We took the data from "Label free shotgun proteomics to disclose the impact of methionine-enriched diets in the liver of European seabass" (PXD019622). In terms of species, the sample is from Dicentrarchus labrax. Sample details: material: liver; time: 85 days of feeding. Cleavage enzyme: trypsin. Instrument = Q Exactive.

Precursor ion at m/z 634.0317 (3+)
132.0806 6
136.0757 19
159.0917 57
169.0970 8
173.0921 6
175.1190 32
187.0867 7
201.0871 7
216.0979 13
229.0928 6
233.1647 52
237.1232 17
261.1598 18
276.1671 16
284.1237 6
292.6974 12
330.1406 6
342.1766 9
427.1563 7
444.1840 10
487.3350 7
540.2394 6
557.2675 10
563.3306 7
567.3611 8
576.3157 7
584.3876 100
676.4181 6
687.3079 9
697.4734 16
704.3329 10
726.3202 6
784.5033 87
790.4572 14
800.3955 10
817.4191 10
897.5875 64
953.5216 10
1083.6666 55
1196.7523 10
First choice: IFNTNNLWISLPAIKR, confident
Mods: none; Cleavages seen: 9 of 15; Protein match: UTP--glucose-1-phosphate uridylyltransferase (LOC127355046, A0A8C4E224); Residues: 327-342; Measured neutral mass: 1899.073 Da
Assigned peaks:
* 159.0917 = imm. W
* 169.0970 = internal PA
* 175.1190 = y1
* 216.0979 = internal NT
* 229.0928 = internal NN
* 233.1647 = a2
* 261.1598 = b2
* 292.6974 = y5++
* 330.1406 = internal NTN
* 342.1766 = internal NNL
* 444.1840 = internal NTNN
* 487.3350 = y4
* 567.3611 = y5-NH3
* 584.3876 = y5
* 687.3079 = b6-NH3
* 697.4734 = y6
* 704.3329 = b6
* 784.5033 = y7
* 800.3955 = b7-NH3
* 817.4191 = b7
* 897.5875 = y8
* 1083.6666 = y9
* 1196.7523 = y10